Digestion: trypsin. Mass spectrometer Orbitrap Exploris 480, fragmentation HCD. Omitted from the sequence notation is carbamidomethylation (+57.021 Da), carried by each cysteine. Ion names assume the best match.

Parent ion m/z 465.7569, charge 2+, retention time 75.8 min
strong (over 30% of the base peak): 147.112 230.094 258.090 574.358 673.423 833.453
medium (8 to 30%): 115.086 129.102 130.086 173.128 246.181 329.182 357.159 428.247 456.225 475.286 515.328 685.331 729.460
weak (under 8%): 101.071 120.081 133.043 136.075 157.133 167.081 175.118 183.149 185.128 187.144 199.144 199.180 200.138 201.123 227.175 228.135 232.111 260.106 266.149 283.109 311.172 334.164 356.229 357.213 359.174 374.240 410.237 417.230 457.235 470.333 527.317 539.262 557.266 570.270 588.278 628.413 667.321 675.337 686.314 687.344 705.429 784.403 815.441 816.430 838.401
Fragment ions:
147.11: y(1) +K
246.18: y(2) +V
374.24: y(3) +Q
475.29: y(4) +T
574.36: y(5) +V
673.42: y(6) +V
833.45: y(7) +C
417.23: y(7)++
258.09: b(2) +PC
357.16: b(3) +V
456.23: b(4) +V
685.33: b(6) +TQ
784.40: b(7) +V
129.10: y(1)-H2O
130.09: y(1)-NH3
356.23: y(3)-H2O
357.21: y(3)-NH3
815.44: y(7)-H2O
816.43: y(7)-NH3
539.26: b(5)-H2O
667.32: b(6)-H2O
230.09: a(2)
173.13: internal VT-CO
199.14: internal VV
200.14: internal QV-CO
201.12: internal VT
228.14: internal QV
232.11: internal CV-CO
260.11: internal CV
311.17: internal VTQ-H2O
329.18: internal VTQ
359.17: internal CVV
428.25: internal VVTQ
101.07: imm Q
133.04: imm C(cam)
Sequence: PCVVTQVK (prob. 99%)
Mods: only the fixed ones
Chemical formula: C40H71N11O12S
Calculated monoisotopic mass: 929.5004 Da
Precursor mass error: -1.3 ppm
Cleavages seen: 7 of 7
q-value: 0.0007
Peptide ends: one end was not made by the enzyme
Stretches of unproven order: none